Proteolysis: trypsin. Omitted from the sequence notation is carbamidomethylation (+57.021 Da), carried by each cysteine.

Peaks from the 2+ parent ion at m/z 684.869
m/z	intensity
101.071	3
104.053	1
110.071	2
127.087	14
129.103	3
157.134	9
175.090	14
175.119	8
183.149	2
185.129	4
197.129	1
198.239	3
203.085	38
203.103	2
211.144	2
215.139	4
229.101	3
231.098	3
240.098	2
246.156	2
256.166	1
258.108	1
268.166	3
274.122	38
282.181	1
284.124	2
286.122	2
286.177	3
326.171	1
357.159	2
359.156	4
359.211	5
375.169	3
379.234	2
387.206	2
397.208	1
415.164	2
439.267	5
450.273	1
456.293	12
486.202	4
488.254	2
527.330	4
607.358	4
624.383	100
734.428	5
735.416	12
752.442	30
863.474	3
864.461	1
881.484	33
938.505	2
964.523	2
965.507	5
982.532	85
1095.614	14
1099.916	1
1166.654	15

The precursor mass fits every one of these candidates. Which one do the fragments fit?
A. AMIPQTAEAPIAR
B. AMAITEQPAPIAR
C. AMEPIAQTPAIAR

AMAITEQPAPIAR, listed as B. b and y ion matches: 6 for A, 14 for B and 5 for C.

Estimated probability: 0.99
Peak assignments:
m/z 175.119: y_1
m/z 246.156: y_2
m/z 456.293: y_4
m/z 527.330: y_5
m/z 624.383: y_6
m/z 752.442: y_7
m/z 881.484: y_8
m/z 982.532: y_9
m/z 1095.614: y_10
m/z 1166.654: y_11
m/z 203.085: b_2
m/z 274.122: b_3
m/z 387.206: b_4
m/z 488.254: b_5
m/z 439.267: y_4-17
m/z 607.358: y_6-17
m/z 735.416: y_7-17
m/z 863.474: y_8-18
m/z 864.461: y_8-17
m/z 964.523: y_9-18
m/z 965.507: y_9-17
m/z 175.090: a_2
m/z 359.211: a_4
m/z 157.134: int AI-28
m/z 183.149: int PI-28
m/z 185.129: int AI
m/z 197.129: int IT-18
m/z 203.103: int TE-28
m/z 211.144: int PI
m/z 215.139: int IT
m/z 231.098: int TE
m/z 240.098: int EQ-18
m/z 258.108: int EQ
m/z 268.166: int AIT-18
m/z 282.181: int API
m/z 286.177: int AIT
m/z 359.156: int TEQ
m/z 379.234: int PAPI
m/z 450.273: int PAPIA
m/z 101.071: Q immonium
m/z 104.053: M immonium